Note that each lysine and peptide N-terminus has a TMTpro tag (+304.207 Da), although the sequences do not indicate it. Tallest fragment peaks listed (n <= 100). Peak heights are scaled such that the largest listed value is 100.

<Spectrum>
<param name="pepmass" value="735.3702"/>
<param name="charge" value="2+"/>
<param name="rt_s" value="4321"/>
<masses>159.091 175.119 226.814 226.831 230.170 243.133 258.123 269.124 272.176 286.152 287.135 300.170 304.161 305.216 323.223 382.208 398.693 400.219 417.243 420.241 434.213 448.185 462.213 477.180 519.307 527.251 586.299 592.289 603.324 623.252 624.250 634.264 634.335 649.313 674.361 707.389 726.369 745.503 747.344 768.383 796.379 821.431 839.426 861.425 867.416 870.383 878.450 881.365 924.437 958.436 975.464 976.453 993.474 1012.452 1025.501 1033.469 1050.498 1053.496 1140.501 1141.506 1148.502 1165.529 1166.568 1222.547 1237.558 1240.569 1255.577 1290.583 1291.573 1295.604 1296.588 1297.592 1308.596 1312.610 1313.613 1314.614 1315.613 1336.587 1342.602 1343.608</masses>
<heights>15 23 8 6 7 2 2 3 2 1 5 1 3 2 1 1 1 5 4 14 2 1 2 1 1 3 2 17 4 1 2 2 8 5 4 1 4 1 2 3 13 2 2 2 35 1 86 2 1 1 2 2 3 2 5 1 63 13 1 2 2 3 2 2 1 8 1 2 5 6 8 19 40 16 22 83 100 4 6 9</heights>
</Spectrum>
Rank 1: DGDGFAWIER, probability 0.85 / DGDGFAWLER, probability 0.10
Leucine and isoleucine cannot be told apart here.
Modified residues: only the fixed ones
Monoisotopic mass: 1468.7271 Da
Explained intensity: 47%
Bonds covered: 9 of 9
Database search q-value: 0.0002
Peak assignments for the leading candidate:
  159.091 imm(W)
  175.119 y1
  243.133 int. IE
  258.123 int. AW
  272.176 int. WI-28
  286.152 y2-18
  287.135 y2-17
  300.170 int. WI
  304.161 y2
  305.216 whole tag
  400.219 y3-17
  417.243 y3
  420.241 b1
  462.213 int. GFAW
  586.299 y4-17
  592.289 b3
  603.324 y4
  649.313 b4
  674.361 y5
  726.369 p-18^2
  768.383 a5
  796.379 b5
  821.431 y6
  861.425 y7-17
  867.416 b6
  878.450 y7
  975.464 y8-18
  976.453 y8-17
  993.474 y8
  1025.501 a7
  1033.469 y9-17
  1050.498 y9
  1053.496 b7
  1166.568 b8

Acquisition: The peptides come from proteins digested with trypsin. Instrument | Orbitrap Fusion Lumos.